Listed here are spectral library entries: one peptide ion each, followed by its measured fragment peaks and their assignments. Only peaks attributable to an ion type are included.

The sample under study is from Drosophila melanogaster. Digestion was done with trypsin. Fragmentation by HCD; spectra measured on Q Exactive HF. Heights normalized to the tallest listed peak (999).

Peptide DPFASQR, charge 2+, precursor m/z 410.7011
70.0659 999 imm(P)
84.0450 83 imm(Q-NH3)
88.0400 41 a1
101.0716 78 imm(Q)
120.0811 739 imm(F)
175.1209 183 y1
185.0921 555 a2
191.1172 43 internal FA-CO
213.0862 210 b2
217.1331 115 internal PF-CO
219.1122 31 internal FA
245.1276 32 internal PF
353.1869 142 y6++
360.1551 82 b3
390.2101 409 y3
444.2245 30 y4-NH3
461.2473 681 y4
608.3155 332 y5
Assignment confidence: firm, 98%

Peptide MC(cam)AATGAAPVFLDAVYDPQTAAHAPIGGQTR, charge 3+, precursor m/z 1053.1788
292.0782 182 b2
344.1972 52 internal PVF
363.1161 254 b3
434.1503 59 b4
572.3077 124 internal PVFLD
643.3442 154 internal PVFLDA
645.2490 106 b7-H2O
663.2532 33 b7
702.8737 159 y14++
716.2858 55 b8-H2O
728.4060 522 y7
799.4395 181 y8
936.4940 140 y9
1007.5361 99 y10
1078.5712 47 y11
1179.6217 112 y12
1212.6145 147 y23++
1213.1201 298 y23++ isotope
1312.1622 34 y26++
1362.6687 32 y27++
1386.7245 95 y14-H2O
1404.7332 999 y14
1519.7642 178 y15
1682.8368 166 y16
1781.8921 43 y17
1852.9410 39 y18
1967.9303 40 y19
1968.9335 59 y19 isotope
Assignment confidence: firm, 99%

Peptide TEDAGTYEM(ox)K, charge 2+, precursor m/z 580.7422
84.0450 83 imm(E-H2O)
84.0815 203 imm(K-NH3)
102.0557 46 imm(E)
129.1027 327 y1-H2O
130.0869 94 y1-NH3
136.0761 33 imm(Y)
147.1131 154 y1
159.0768 87 internal GT
187.0716 34 internal DA
203.1029 999 a2
213.0864 42 b2-H2O
227.0677 27 internal ED-H2O
230.1506 46 y2-CH4SO
231.0977 468 b2
244.0923 25 internal DAG
245.0762 33 internal ED
276.1379 29 y2-H2O
294.1481 224 y2
328.1138 34 b3-H2O
345.1419 31 internal DAGT
346.1236 269 b3
359.1932 27 y3-CH4SO
405.1810 47 y3-H2O
423.1940 89 y3
522.2548 48 y4-CH4SO
586.2576 110 y4
680.3276 189 y6-CH4SO
726.3098 23 y6-H2O
744.3213 204 y6
751.3625 133 y7-CH4SO
815.3650 108 y7
866.3908 359 y8-CH4SO
912.3801 24 y8-H2O
930.3876 205 y8
Assignment confidence: firm, 99%

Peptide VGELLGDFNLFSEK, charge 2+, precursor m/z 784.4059
120.0809 256 imm(F)
129.1022 164 a2
130.0857 62 y1-NH3
147.1125 142 y1
157.0974 340 b2
187.0712 145 internal GE
199.1799 174 internal LL-CO
215.1382 59 internal EL-CO
227.1750 120 internal LL
243.1332 115 internal EL
258.1435 68 a3
286.1391 621 b3
300.1549 518 internal GEL
363.1887 264 y3
371.2277 127 a4
399.2232 266 b4
413.2380 61 internal GELL
510.2560 314 y4
623.3426 66 y5
737.3842 50 y6
884.4483 158 y7
999.4730 142 y8
1056.5002 999 y9
1169.5812 567 y10
1282.6570 46 y11
Assignment confidence: firm, 99%